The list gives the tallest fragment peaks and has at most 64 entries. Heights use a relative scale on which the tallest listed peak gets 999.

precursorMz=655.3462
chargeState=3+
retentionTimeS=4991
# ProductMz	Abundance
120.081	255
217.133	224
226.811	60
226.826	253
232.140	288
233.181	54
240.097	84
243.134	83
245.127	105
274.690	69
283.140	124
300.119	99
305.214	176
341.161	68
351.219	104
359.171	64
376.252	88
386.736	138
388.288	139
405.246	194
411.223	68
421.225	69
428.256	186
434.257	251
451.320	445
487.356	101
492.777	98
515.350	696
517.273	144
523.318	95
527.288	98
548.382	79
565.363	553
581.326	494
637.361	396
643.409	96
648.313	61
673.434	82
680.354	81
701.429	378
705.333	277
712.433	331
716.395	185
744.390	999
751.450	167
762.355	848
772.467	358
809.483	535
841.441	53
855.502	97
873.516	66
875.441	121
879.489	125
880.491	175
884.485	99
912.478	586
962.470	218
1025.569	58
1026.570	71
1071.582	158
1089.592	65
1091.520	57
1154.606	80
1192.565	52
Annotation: 232.140 y2, 517.273 y5, 648.313 y6, 705.333 y7, 762.355 y8, 875.441 y9, 962.470 y10, 1091.520 y11, 1192.565 y12, 515.350 b2, 701.429 b3, 772.467 b4, 873.516 b5, 1089.592 b7, 855.502 b5-H2O, 1071.582 b7-H2O, 487.356 a2, 673.434 a3, 341.161 WAT-H2O internal, 359.171 WAT internal, 305.214 intact tag
Proposed peptide: (tmtpro)-PIWATESIGGMGLDGR
P(correct): 0.99
Error: +0.5 ppm
Backbone bonds with an ion: 11 of 15
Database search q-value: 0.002
Measured neutral mass: 1963.017 Da
Cleavage: one end was not made by the enzyme
Stretches of unproven order: P1-I2, G12-D14, G15-R16

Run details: Proteins were digested with trypsin. Recorded on Orbitrap Fusion Lumos.